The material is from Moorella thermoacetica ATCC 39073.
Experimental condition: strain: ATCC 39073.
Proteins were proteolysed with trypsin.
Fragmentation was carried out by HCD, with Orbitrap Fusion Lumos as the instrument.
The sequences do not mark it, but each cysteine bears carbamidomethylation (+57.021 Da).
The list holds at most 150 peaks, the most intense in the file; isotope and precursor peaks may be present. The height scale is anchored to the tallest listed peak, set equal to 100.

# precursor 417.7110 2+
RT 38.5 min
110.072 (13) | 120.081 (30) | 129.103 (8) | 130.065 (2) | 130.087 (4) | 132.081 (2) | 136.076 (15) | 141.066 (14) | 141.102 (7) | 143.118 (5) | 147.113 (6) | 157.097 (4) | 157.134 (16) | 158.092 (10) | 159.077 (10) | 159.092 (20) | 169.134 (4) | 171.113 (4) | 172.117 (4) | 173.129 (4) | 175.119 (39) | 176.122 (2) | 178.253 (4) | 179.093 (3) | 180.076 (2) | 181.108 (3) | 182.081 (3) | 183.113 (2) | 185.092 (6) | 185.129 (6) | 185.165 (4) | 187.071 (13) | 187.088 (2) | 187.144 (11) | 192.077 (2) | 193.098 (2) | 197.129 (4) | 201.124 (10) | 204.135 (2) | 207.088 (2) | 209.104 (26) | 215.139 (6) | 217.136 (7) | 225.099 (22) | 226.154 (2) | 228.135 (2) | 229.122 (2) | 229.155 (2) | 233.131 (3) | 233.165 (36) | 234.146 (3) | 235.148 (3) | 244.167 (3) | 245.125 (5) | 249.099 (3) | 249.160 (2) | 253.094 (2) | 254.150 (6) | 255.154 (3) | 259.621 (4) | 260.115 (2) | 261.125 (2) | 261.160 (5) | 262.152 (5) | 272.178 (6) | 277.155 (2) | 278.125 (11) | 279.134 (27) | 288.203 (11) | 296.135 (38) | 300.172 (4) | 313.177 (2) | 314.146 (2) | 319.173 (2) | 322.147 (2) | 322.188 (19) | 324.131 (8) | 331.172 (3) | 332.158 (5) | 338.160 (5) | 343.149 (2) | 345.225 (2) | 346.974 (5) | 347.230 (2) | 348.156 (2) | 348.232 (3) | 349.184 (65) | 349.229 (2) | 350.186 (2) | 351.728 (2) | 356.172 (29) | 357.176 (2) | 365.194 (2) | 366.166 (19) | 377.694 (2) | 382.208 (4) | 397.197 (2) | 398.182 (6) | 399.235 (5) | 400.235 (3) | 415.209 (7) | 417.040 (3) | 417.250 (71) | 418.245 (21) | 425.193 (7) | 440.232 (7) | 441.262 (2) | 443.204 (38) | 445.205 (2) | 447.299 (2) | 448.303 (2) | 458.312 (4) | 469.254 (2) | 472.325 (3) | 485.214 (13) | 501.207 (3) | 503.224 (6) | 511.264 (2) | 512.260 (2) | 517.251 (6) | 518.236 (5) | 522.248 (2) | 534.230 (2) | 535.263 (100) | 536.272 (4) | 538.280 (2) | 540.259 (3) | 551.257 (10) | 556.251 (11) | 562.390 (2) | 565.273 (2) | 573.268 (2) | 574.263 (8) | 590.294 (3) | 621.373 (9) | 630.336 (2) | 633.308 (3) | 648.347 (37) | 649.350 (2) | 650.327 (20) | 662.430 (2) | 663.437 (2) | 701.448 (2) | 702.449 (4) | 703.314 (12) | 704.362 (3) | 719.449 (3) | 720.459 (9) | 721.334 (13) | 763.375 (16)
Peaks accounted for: 175.119 [y(1) +R]; 262.152 [y(2) +S]; 349.184 [y(3) +S]; 535.263 [y(4) +W]; 648.347 [y(5) +L]; 763.375 [y(6) +D]; 187.071 [b(2) +AD]; 573.268 [b(5) +LWS]; 158.092 [y(1)-17]; 245.125 [y(2)-17]; 331.172 [y(3)-18]; 332.158 [y(3)-17]; 517.251 [y(4)-18]; 518.236 [y(4)-17]; 259.621 [y(4)-17(2+)]; 630.336 [y(5)-18]; 159.077 [a(2)]; 159.092 [imm. W]; 176.122 [y(1) iso1]; 350.186 [y(3) iso1]; 649.350 [y(5) iso1]
Candidate: ADLWSSR
Probability correct: 0.50
Also possible: ADIWSSR (prob. 0.50)
Leucine and isoleucine cannot be told apart here.